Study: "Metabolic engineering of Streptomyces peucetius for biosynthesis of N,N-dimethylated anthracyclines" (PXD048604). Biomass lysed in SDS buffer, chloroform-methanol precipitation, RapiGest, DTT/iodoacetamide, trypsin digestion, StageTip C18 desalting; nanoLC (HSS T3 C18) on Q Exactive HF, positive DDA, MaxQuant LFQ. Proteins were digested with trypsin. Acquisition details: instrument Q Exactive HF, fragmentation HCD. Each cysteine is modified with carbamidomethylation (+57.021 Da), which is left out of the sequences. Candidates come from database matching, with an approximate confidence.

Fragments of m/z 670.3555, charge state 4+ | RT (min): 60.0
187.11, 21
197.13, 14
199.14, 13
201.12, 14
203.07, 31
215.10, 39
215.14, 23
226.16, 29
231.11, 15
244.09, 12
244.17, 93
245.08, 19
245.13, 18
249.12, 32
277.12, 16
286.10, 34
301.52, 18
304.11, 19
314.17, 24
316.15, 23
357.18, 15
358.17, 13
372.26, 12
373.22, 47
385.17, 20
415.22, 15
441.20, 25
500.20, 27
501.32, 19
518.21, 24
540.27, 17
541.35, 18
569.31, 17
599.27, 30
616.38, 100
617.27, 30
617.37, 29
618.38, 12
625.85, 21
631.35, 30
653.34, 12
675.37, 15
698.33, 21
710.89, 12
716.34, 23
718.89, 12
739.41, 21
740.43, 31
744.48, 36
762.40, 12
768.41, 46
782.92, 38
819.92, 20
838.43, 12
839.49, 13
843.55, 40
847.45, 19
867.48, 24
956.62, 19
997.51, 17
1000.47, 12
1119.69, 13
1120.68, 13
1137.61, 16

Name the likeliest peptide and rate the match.
SDTVDVVVGLESGADDYIVKPFKPK [near certain, 99%]

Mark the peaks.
[(244.17, "y2"), (372.26, "y3"), (616.38, "y5"), (744.48, "y6"), (843.55, "y7"), (956.62, "y8"), (1119.69, "y9"), (675.37, "y11++"), (710.89, "y12++"), (739.41, "y13++"), (782.92, "y14++"), (847.45, "y15++"), (203.07, "b2"), (304.11, "b3"), (518.21, "b5"), (617.27, "b6"), (716.34, "b7"), (226.16, "y2-H2O"), (501.32, "y4-H2O"), (838.43, "y15-H2O++"), (286.10, "b3-H2O"), (385.17, "b4-H2O"), (500.20, "b5-H2O"), (599.27, "b6-H2O"), (698.33, "b7-H2O"), (187.11, "int VD-CO"), (199.14, "int VV"), (201.12, "int TV"), (215.10, "int VD"), (244.09, "int GAD"), (245.13, "int PF"), (314.17, "int VDV"), (316.15, "int DTV"), (373.22, "int KPF"), (415.22, "int TVDV"), (1120.68, "y9 M+1")]